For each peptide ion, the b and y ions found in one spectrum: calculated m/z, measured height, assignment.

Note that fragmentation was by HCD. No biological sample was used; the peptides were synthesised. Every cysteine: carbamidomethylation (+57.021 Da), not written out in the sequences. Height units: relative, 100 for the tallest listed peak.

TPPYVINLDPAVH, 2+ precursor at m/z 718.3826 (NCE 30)
1) 156.08,86% y1
2) 199.11,46% b2
3) 255.15,21% y2
4) 296.16,13% b3
5) 383.20,5% y7(2+)
6) 423.24,100% y4
7) 459.22,15% b4
8) 538.26,13% y5
9) 558.29,21% b5
10) 619.33,18% y11(2+)
11) 651.35,13% y6
12) 667.86,66% y12(2+)
13) 671.38,8% b6
14) 765.39,25% y7
15) 785.42,5% b7
16) 878.47,40% y8
17) 898.50,3% b8
18) 977.54,15% y9
19) 1013.53,16% b9
20) 1140.60,11% y10
21) 1181.62,3% b11
22) 1237.66,59% y11
23) 1280.69,5% b12

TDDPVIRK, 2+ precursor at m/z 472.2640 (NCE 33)
1) 147.11,9% y1
2) 217.08,28% b2
3) 303.21,6% y2
4) 306.71,42% y5(2+)
5) 332.11,18% b3
6) 364.23,11% y6(2+)
7) 416.30,15% y3
8) 421.74,3% y7(2+)
9) 429.16,2% b4
10) 515.37,17% y4
11) 528.23,1% b5
12) 612.42,100% y5
13) 727.45,22% y6
14) 797.42,2% b7
15) 842.47,9% y7

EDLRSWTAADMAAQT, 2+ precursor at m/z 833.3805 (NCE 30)
1) 120.07,11% y1
2) 245.08,4% b2
3) 248.12,39% y2
4) 319.16,12% y3
5) 390.20,4% y4
6) 444.71,2% b7(2+)
7) 480.23,9% b8(2+)
8) 514.26,9% b4
9) 515.75,9% b9(2+)
10) 521.24,2% y5
11) 573.26,81% b10(2+)
12) 601.29,9% b5
13) 638.78,16% b11(2+)
14) 674.30,17% b12(2+)
15) 709.82,4% b13(2+)
16) 787.37,13% b6
17) 888.42,15% b7
18) 959.46,17% b8
19) 1030.50,24% b9
20) 1145.52,100% b10
21) 1276.56,31% b11
22) 1347.60,42% b12
23) 1418.64,49% b13

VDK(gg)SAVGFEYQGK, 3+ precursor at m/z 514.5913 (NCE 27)
1) 147.11,2% y1
2) 204.13,13% y2
3) 215.10,6% b2
4) 229.12,1% b3(2+)
5) 308.16,3% b5(2+)
6) 332.19,12% y3
7) 357.69,3% b6(2+)
8) 386.19,13% y6(2+)
9) 414.70,3% y7(2+)
10) 457.24,5% b3
11) 464.23,5% y8(2+)
12) 495.26,43% y4
13) 544.27,3% b4
14) 615.31,42% b5
15) 624.30,65% y5
16) 664.34,7% y11(2+)
17) 714.38,18% b6
18) 721.85,5% y12(2+)
19) 771.37,37% y6
20) 828.39,100% y7
21) 918.47,4% b8
22) 927.46,9% y8
23) 998.49,3% y9
24) 1047.51,2% b9
25) 1085.53,3% y10

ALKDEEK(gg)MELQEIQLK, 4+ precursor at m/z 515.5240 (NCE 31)
1) 147.11,22% y1
2) 185.13,21% b2
3) 194.63,2% y3(2+)
4) 251.17,4% y4(2+)
5) 260.20,30% y2
6) 313.22,4% b3
7) 343.67,2% b6(2+)
8) 379.72,4% y6(2+)
9) 388.26,30% y3
10) 396.86,2% b9(3+)
11) 428.25,10% b4
12) 464.74,11% b7(2+)
13) 501.34,53% y4
14) 520.25,4% b12(3+)
15) 530.26,9% b8(2+)
16) 557.29,19% b5
17) 594.78,30% b9(2+)
18) 625.66,4% y14(3+)
19) 630.38,100% y5
20) 638.33,4% b15(3+)
21) 651.32,12% b10(2+)
22) 686.34,20% b6
23) 715.35,7% b11(2+)
24) 758.44,33% y6
25) 779.87,7% b12(2+)
26) 871.52,9% y7
27) 928.47,10% b7
28) 1000.57,6% y8
29) 1059.51,4% b8
30) 1131.61,3% y9
31) 1188.56,6% b9

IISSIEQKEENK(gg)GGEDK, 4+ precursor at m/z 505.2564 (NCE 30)
1) 147.11,12% y1
2) 227.18,38% b2
3) 262.14,29% y2
4) 314.21,2% b3
5) 374.19,6% y6(2+)
6) 391.18,2% y3
7) 401.24,3% b4
8) 431.21,3% y7(2+)
9) 448.20,13% y4
10) 459.22,1% y11(3+)
11) 505.23,68% y5
12) 539.93,20% y13(3+)
13) 568.94,8% y14(3+)
14) 597.95,27% y15(3+)
15) 624.30,30% y10(2+)
16) 635.64,4% y16(3+)
17) 688.33,34% y11(2+)
18) 747.36,10% y6
19) 752.85,100% y12(2+)
20) 809.39,59% y13(2+)
21) 852.91,43% y14(2+)
22) 861.41,9% y7
23) 896.42,45% y15(2+)
24) 990.45,6% y8
25) 1119.49,11% y9
26) 1247.59,4% y10
27) 1375.64,1% y11

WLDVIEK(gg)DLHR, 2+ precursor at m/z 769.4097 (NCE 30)
1) 175.12,26% y1
2) 300.17,27% b2
3) 312.18,17% y2
4) 415.20,52% b3
5) 425.26,20% y3
6) 512.78,8% y7(2+)
7) 514.27,22% b4
8) 540.29,18% y4
9) 562.31,11% y8(2+)
10) 619.83,41% y9(2+)
11) 627.35,5% b5
12) 676.37,26% y10(2+)
13) 756.39,5% b6
14) 782.43,28% y5
15) 911.47,72% y6
16) 1024.55,100% y7
17) 1123.62,35% y8
18) 1238.65,77% y9
19) 1351.73,7% y10
20) 1363.70,7% b10

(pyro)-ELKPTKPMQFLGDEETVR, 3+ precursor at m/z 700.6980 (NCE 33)
1) 175.12,13% y1
2) 225.12,2% b2
3) 274.19,3% y2
4) 353.22,4% b3
5) 375.24,10% y3
6) 388.74,1% b7(2+)
7) 450.27,5% b4
8) 454.26,3% b8(2+)
9) 459.73,1% y8(2+)
10) 518.29,4% b9(2+)
11) 551.32,7% b5
12) 591.82,4% b10(2+)
13) 633.32,31% y5
14) 648.36,2% b11(2+)
15) 679.41,9% b6
16) 711.34,5% y12(2+)
17) 734.39,1% b13(2+)
18) 748.35,13% y6
19) 775.39,6% y13(2+)
20) 805.37,100% y7
21) 825.91,2% y14(2+)
22) 874.44,13% y15(2+)
23) 907.51,3% b8
24) 918.45,37% y8
25) 1035.57,4% b9
26) 1065.52,26% y9
27) 1182.63,3% b10
28) 1193.58,7% y10
29) 1324.62,3% y11
30) 1421.67,17% y12

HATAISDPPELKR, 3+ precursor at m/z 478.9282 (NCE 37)
1) 175.12,21% y1
2) 209.10,47% b2
3) 303.21,4% y2
4) 310.15,11% b3
5) 321.70,34% y5(2+)
6) 370.23,45% y6(2+)
7) 381.19,34% b4
8) 416.30,15% y3
9) 494.27,14% b5
10) 545.34,19% y4
11) 581.30,2% b6
12) 642.39,100% y5
13) 696.33,17% b7
14) 739.45,36% y6

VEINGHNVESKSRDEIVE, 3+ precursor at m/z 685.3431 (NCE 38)
1) 148.06,76% y1
2) 229.12,100% b2
3) 247.13,21% y2
4) 342.20,6% b3
5) 650.33,10% b6
6) 764.37,24% b7
7) 771.38,9% y13(2+)
8) 783.39,12% b14(2+)
9) 799.89,8% y14(2+)
10) 847.42,23% y7
11) 847.91,33% b15(2+)
12) 856.91,14% y15(2+)
13) 904.45,10% b16(2+)
14) 913.46,14% y16(2+)
15) 975.51,8% y8
16) 992.48,10% b9
17) 1062.54,27% y9
18) 1191.59,34% y10
19) 1290.65,23% y11
20) 1404.70,25% y12